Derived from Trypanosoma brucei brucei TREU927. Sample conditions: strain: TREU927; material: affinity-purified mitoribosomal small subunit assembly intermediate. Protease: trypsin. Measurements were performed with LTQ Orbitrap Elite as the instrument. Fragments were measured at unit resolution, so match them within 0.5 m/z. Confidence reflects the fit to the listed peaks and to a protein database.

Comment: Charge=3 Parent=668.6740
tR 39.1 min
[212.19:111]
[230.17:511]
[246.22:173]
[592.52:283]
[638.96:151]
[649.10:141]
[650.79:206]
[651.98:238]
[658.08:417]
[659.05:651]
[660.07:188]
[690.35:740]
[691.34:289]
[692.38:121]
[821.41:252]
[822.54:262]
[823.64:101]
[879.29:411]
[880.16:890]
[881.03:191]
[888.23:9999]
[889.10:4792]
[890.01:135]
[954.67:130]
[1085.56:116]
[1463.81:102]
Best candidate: TKPSKPWNMLMPTMDVK (probable)
PTMs: none
Chemical formula: C89H146N22O24S3
Theoretical neutral mass: 2003.0042 Da
Matched intensity: 63%
Backbone bonds with an ion: 5 of 16
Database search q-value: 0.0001
Source protein: Large ribosomal subunit protein uL4m (Tb11.02.3810, Q385G8)
Neutral mass: 2003.000 Da
Order not shown by the fragments: T1-K2, P3-L10, P12-M14, V16-K17
Peak annotations: 230.17 -> b2, 246.22 -> y2, 658.08 -> b11^2, 690.35 -> y6, 691.34 -> y6 M+1, 821.41 -> y7, 822.54 -> b14^2, 880.16 -> b15^2, 888.23 -> y15^2